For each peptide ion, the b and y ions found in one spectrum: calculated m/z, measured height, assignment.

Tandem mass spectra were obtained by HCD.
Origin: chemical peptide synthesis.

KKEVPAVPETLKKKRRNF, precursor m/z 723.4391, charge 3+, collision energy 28
129.102:12 [b(2)(2+)];
257.197:10 [b(2)];
386.240:4 [b(3)];
485.308:16 [b(4)];
708.925:2 [y(11)(2+)];
793.978:2 [y(13)(2+)];
842.504:100 [y(14)(2+)];
892.039:19 [y(15)(2+)];
956.560:56 [y(16)(2+)];
1020.607:15 [y(17)(2+)]

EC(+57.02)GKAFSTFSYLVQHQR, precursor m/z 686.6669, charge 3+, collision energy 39
175.119:100 [y(1)];
220.622:5 [y(3)(2+)];
290.081:7 [b(2)];
303.178:24 [y(2)];
334.185:7 [y(5)(2+)];
440.236:44 [y(3)];
546.234:7 [b(5)];
568.295:57 [y(4)];
667.363:73 [y(5)];
693.302:6 [b(6)];
780.448:53 [y(6)];
943.511:33 [y(7)];
1030.543:33 [y(8)];
1177.611:9 [y(9)]

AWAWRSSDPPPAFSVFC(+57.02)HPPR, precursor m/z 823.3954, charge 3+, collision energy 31
175.119:13 [y(1)];
258.124:11 [b(2)];
272.172:5 [y(2)];
329.161:5 [b(3)];
333.661:2 [y(5)(2+)];
369.224:34 [y(3)];
407.195:3 [y(6)(2+)];
456.729:2 [y(7)(2+)];
480.720:5 [b(8)(2+)];
500.245:5 [y(8)(2+)];
506.283:9 [y(4)];
515.240:3 [b(4)];
529.246:13 [b(9)(2+)];
573.779:4 [y(9)(2+)];
577.773:18 [b(10)(2+)];
609.298:1 [y(10)(2+)];
626.299:7 [b(11)(2+)];
657.824:9 [y(11)(2+)];
661.817:6 [b(12)(2+)];
666.314:11 [y(5)];
671.341:3 [b(5)];
706.351:33 [y(12)(2+)];
735.352:3 [b(13)(2+)];
754.877:20 [y(13)(2+)];
758.373:1 [b(6)];
778.868:2 [b(14)(2+)];
813.382:29 [y(6)];
845.405:3 [b(7)];
899.422:1 [y(16)(2+)];
912.451:11 [y(7)];
960.432:100 [b(8)];
999.483:27 [y(8)];
1050.481:2 [b(18)(2+)];
1057.485:23 [b(9)];
1070.513:3 [y(18)(2+)];
1106.031:2 [y(19)(2+)];
1146.551:19 [y(9)];
1147.534:7 [b(20)(2+)];
1217.588:13 [y(10)];
1314.641:39 [y(11)];
1322.628:4 [b(12)];
1411.694:7 [y(12)];
1508.747:4 [y(13)]

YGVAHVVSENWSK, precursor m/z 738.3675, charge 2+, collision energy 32
147.113:40 [y(1)];
221.092:32 [b(2)];
234.145:47 [y(2)];
320.160:43 [b(3)];
391.198:8 [b(4)];
420.224:17 [y(3)];
528.257:54 [b(5)];
534.267:25 [y(4)];
543.272:47 [y(9)(2+)];
578.791:29 [y(10)(2+)];
627.325:69 [b(6)];
628.325:19 [y(11)(2+)];
656.836:17 [y(12)(2+)];
663.310:11 [y(5)];
726.393:31 [b(7)];
750.342:48 [y(6)];
813.425:9 [b(8)];
849.410:100 [y(7)];
942.468:13 [b(9)];
948.479:79 [y(8)];
1056.511:46 [b(10)];
1085.537:53 [y(9)];
1156.575:20 [y(10)];
1242.590:11 [b(11)];
1329.622:5 [b(12)]

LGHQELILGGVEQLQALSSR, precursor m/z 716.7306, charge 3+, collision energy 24
171.113:1 [b(2)];
175.119:6 [y(1)];
262.151:18 [y(2)];
308.172:2 [b(3)];
331.185:5 [y(6)(2+)];
339.682:2 [b(6)(2+)];
349.183:66 [y(3)];
387.727:7 [y(7)(2+)];
396.224:5 [b(7)(2+)];
436.230:3 [b(4)];
451.756:8 [y(8)(2+)];
452.766:5 [b(8)(2+)];
462.267:40 [y(4)];
481.277:3 [b(9)(2+)];
509.788:24 [b(10)(2+)];
516.278:11 [y(9)(2+)];
533.304:63 [y(5)];
559.322:17 [b(11)(2+)];
565.273:6 [b(5)];
565.812:3 [y(10)(2+)];
594.323:2 [y(11)(2+)];
622.833:9 [y(12)(2+)];
623.843:25 [b(12)(2+)];
661.363:100 [y(6)];
678.357:21 [b(6)];
679.375:24 [y(13)(2+)];
687.872:47 [b(13)(2+)];
735.917:2 [y(14)(2+)];
744.414:19 [b(14)(2+)];
774.447:49 [y(7)];
791.441:47 [b(7)];
808.444:11 [b(15)(2+)];
843.962:18 [b(16)(2+)];
900.504:5 [b(17)(2+)];
902.505:37 [y(8)];
904.525:30 [b(8)];
944.020:2 [b(18)(2+)];
961.547:11 [b(9)];
987.536:1 [b(19)(2+)];
1018.050:1 [y(19)(2+)];
1018.568:31 [b(10)];
1031.548:38 [y(9)];
1117.636:15 [b(11)];
1130.616:2 [y(10)];
1187.638:4 [y(11)];
1244.659:12 [y(12)];
1246.679:11 [b(12)];
1357.743:3 [y(13)];
1374.738:4 [b(13)];
1487.822:3 [b(14)]

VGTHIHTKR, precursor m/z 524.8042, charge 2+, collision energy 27
175.119:100 [y(1)];
303.214:24 [y(2)];
395.204:19 [b(4)];
396.235:42 [y(6)(2+)];
404.262:15 [y(3)];
446.759:52 [y(7)(2+)];
475.270:66 [y(8)(2+)];
508.288:35 [b(5)];
541.320:84 [y(4)];
654.405:44 [y(5)];
874.489:20 [b(8)]

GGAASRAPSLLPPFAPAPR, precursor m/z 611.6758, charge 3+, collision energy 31
175.119:1 [y(1)];
186.087:1 [b(3)];
220.634:1 [y(4)(2+)];
256.153:1 [y(5)(2+)];
257.124:1 [b(4)];
272.172:1 [y(2)];
378.214:14 [y(7)(2+)];
426.740:100 [y(8)(2+)];
434.735:4 [b(10)(2+)];
440.262:11 [y(4)];
491.277:2 [b(11)(2+)];
500.258:1 [b(6)];
511.299:6 [y(5)];
539.804:1 [b(12)(2+)];
571.295:2 [b(7)];
588.330:1 [b(13)(2+)];
658.367:8 [y(6)];
755.420:33 [y(7)];
788.952:1 [y(15)(2+)];
824.470:1 [y(16)(2+)];
852.473:44 [y(8)];
868.464:24 [b(10)];
981.548:50 [b(11)]

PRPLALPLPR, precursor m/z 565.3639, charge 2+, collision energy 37
175.119:41 [y(1)];
254.161:57 [b(2)];
272.172:8 [y(2)];
324.713:2 [b(6)(2+)];
373.240:2 [b(7)(2+)];
438.787:6 [y(8)(2+)];
482.309:12 [y(4)];
516.837:6 [y(9)(2+)];
535.335:5 [b(5)];
595.393:4 [y(5)];
648.419:16 [b(6)];
666.430:10 [y(6)];
779.514:4 [y(7)];
858.556:16 [b(8)];
876.567:100 [y(8)]

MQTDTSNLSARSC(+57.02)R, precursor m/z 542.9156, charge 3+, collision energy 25
175.119:1 [y(1)];
260.106:17 [b(2)];
289.645:1 [y(4)(2+)];
325.164:1 [y(5)(2+)];
361.154:2 [b(3)];
368.680:1 [y(6)(2+)];
422.182:1 [y(3)];
425.222:1 [y(7)(2+)];
476.181:1 [b(4)];
482.243:1 [y(8)(2+)];
525.759:4 [y(9)(2+)];
576.283:11 [y(10)(2+)];
577.229:1 [b(5)];
633.796:16 [y(11)(2+)];
646.799:1 [b(12)(2+)];
684.320:100 [y(12)(2+)];
748.350:13 [y(13)(2+)]

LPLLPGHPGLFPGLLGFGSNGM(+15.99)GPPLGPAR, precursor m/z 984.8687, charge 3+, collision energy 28
172.108:1 [y(3)(2+)];
175.119:17 [y(1)];
211.144:39 [b(2)];
246.156:2 [y(2)];
324.228:79 [b(3)];
343.209:30 [y(3)];
354.214:18 [y(7)(2+)];
400.230:100 [y(4)];
437.312:48 [b(4)];
441.763:2 [b(9)(2+)];
456.242:2 [y(9)(2+)];
484.753:4 [y(10)(2+)];
498.305:4 [b(10)(2+)];
513.314:7 [y(5)];
541.774:3 [y(11)(2+)];
571.840:14 [b(11)(2+)];
585.290:4 [y(12)(2+)];
610.367:18 [y(6)];
613.801:12 [y(13)(2+)];
620.366:2 [b(12)(2+)];
648.877:39 [b(13)(2+)];
687.335:15 [y(14)(2+)];
705.419:50 [b(14)(2+)];
707.420:40 [y(7)];
715.846:21 [y(15)(2+)];
728.445:23 [b(7)];
761.961:18 [b(15)(2+)];
764.441:61 [y(8)];
772.388:12 [y(16)(2+)];
790.472:20 [b(16)(2+)];
864.006:7 [b(17)(2+)];
882.520:4 [b(9)];
892.517:5 [b(18)(2+)];
905.967:28 [y(19)(2+)];
911.477:12 [y(9)];
936.033:3 [b(19)(2+)];
968.498:29 [y(10)];
993.054:4 [b(20)(2+)];
995.604:10 [b(10)];
1021.565:3 [b(21)(2+)];
1082.541:18 [y(11)];
1095.082:4 [b(22)(2+)];
1113.080:6 [y(23)(2+)];
1123.593:2 [b(23)(2+)];
1142.672:44 [b(11)];
1169.573:14 [y(12)];
1226.595:46 [y(13)];
1258.647:13 [y(26)(2+)];
1296.746:7 [b(13)];
1315.189:2 [y(27)(2+)];
1371.731:3 [y(28)(2+)];
1373.663:11 [y(14)];
1409.830:13 [b(14)];
1430.685:32 [y(15)];
1522.914:12 [b(15)];
1543.769:6 [y(16)];
1579.936:8 [b(16)];
1727.004:3 [b(17)];
1810.927:2 [y(19)]

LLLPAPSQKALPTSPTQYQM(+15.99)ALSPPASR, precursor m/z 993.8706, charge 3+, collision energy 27
175.119:7 [y(1)];
227.175:7 [b(2)];
262.151:6 [y(2)];
430.241:6 [y(4)];
473.245:4 [y(9)(2+)];
527.294:100 [y(5)];
614.326:46 [y(6)];
682.835:2 [y(12)(2+)];
727.410:18 [y(7)];
781.885:16 [y(14)(2+)];
798.447:15 [y(8)];
924.451:6 [y(17)(2+)];
945.482:13 [y(9)];
1073.541:13 [y(10)];
1091.583:4 [b(20)(2+)];
1127.101:3 [b(21)(2+)];
1132.709:12 [b(11)];
1236.604:9 [y(11)];
1236.631:9 [y(23)(2+)];
1364.663:4 [y(12)];
1417.841:6 [b(14)]

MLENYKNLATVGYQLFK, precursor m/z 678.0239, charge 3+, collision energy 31
147.113:22 [y(1)];
245.132:35 [b(2)];
268.166:4 [y(4)(2+)];
294.181:18 [y(2)];
374.174:6 [b(3)];
407.265:14 [y(3)];
488.217:4 [b(4)];
535.324:6 [y(4)];
651.281:5 [b(5)];
698.387:19 [y(5)];
755.409:100 [y(6)];
829.949:5 [y(14)(2+)];
854.477:31 [y(7)];
893.419:18 [b(7)];
951.012:6 [y(16)(2+)];
955.525:55 [y(8)];
1026.562:8 [y(9)];
1253.689:8 [y(11)]